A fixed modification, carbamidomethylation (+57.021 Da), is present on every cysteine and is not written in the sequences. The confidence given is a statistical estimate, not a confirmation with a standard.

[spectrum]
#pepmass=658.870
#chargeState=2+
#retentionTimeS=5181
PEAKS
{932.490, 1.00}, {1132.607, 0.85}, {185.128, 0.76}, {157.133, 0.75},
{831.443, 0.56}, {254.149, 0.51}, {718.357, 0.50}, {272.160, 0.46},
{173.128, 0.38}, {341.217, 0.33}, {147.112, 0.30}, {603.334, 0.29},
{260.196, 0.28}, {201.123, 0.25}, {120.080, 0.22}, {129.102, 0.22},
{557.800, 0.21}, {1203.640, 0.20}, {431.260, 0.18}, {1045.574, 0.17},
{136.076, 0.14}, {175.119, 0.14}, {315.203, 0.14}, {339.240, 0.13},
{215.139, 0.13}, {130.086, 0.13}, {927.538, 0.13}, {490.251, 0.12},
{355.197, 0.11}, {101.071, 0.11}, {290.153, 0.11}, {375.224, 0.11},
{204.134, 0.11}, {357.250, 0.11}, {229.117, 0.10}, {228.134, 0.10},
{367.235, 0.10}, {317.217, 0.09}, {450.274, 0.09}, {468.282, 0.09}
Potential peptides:
- LASLTLDLDDLK - 99%
Mods: none; Backbone bonds with an ion: 11 of 11
What each peak is: 147.11 = y1, 260.20 = y2, 375.22 = y3, 490.25 = y4, 603.33 = y5, 718.36 = y6, 831.44 = y7, 932.49 = y8, 1045.57 = y9, 1132.61 = y10, 1203.64 = y11, 185.13 = b2, 272.16 = b3, 129.10 = y1-H2O, 130.09 = y1-NH3, 557.80 = y10-H2O++, 254.15 = b3-H2O, 367.24 = b4-H2O, 468.28 = b5-H2O, 157.13 = a2, 173.13 = internal-SL-CO, 201.12 = internal-SL, 215.14 = internal-LT, 229.12 = internal-LD

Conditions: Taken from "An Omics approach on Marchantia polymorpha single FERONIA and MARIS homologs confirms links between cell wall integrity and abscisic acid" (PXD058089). Sample origin: Marchantia polymorpha. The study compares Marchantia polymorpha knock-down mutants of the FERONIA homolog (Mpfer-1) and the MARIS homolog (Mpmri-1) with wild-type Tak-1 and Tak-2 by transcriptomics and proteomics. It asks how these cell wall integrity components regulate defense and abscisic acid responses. Recorded for this sample: run type: fraction series; material: thallus with rhizoids; pooled conditions: Tak-1, Tak-2, Mpfer-1, Mpmri-1; extract: strong cation exchange fractionation; fraction: SCX fraction 5. Protease used: trypsin. The measurements used Q Exactive Plus as the mass spectrometer and HCD for fragmentation.